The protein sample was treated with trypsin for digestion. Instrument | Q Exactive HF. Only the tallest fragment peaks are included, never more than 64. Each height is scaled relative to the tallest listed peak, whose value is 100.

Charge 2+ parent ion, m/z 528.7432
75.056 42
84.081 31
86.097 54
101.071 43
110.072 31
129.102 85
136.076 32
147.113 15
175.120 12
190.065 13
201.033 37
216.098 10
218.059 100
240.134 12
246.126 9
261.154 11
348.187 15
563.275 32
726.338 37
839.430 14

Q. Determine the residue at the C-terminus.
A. K = lysine.

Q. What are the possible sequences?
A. GC[+57.0215]IYSQSNK
Estimated confidence: almost certain, 99%

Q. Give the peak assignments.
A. {"y1": 147.113, "y2": 261.154, "y3": 348.187, "y5": 563.275, "y6": 726.338, "y7": 839.430, "b2": 218.059, "y1-H2O": 129.102, "a2": 190.065, "internal-SQ": 216.098, "imm(K-NH3)": 84.081, "imm(L/I)": 86.097, "imm(Q)": 101.071, "imm(Y)": 136.076}

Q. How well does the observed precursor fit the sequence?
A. By calculation the m/z is 528.7426, which means an error of +1.2 ppm.

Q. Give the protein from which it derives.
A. Maltase (DPMN_083432, A0A9D3Y8W0), residues 147 to 155.